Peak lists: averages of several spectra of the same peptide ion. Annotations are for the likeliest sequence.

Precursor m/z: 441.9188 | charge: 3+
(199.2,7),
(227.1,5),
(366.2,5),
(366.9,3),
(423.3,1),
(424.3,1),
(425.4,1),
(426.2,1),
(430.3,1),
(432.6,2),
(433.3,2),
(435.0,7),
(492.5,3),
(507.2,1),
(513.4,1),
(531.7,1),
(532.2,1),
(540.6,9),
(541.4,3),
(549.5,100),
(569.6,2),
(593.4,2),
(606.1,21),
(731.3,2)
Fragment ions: a2 199.2 | b2 227.1 | y6++ 366.2 | y7++ 435.0 | y8++ 492.5 | y9-H2O++ or y9-NH3++ 540.6 | y9++ 549.5 | y10++ 606.1 | y6 731.3
Suggested sequence: LLNDHPNLIFK - high
Mods: none
Elemental formula: C62H98N16O16
Monoisotopic mass: 1322.7347 Da
Explained intensity: 87%
Order not fixed by the main ion series: P6-K11

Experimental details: Organism of origin: Schizosaccharomyces pombe. Which fragmentation method? CID. Fragments were measured at unit resolution, so match them within 0.5 m/z.